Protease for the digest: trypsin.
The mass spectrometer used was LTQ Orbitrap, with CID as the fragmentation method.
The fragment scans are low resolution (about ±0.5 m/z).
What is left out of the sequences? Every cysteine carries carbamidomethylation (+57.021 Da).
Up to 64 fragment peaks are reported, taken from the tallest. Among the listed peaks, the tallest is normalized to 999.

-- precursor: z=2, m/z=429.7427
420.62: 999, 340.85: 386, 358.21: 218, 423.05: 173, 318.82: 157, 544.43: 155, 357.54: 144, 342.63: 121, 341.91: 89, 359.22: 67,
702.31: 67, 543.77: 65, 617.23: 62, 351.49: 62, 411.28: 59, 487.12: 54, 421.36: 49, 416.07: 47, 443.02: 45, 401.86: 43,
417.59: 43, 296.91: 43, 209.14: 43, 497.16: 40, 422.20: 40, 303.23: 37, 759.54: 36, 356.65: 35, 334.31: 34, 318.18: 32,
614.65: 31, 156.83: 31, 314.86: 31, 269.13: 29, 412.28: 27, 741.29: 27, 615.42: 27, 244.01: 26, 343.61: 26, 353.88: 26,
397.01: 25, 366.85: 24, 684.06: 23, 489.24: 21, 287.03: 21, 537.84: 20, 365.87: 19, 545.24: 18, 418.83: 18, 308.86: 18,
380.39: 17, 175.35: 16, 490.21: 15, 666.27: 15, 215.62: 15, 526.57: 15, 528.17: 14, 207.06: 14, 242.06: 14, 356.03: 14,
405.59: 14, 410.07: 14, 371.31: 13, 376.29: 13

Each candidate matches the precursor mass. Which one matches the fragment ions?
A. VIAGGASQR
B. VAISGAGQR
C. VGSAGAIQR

It's C: VGSAGAIQR. Looking at matched b and y ions, we get 6 for A, 7 for B and 15 for C.

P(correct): 99%
Fragment ions:
- b3, 244.01
- y7-H2O++, 342.63
- y3, 416.07
- precursor-H2O++, 420.62
- b6, 443.02
- y4, 487.12
- y5, 544.43
- y5 iso1, 545.24
- y7, 702.31
- y8-H2O, 741.29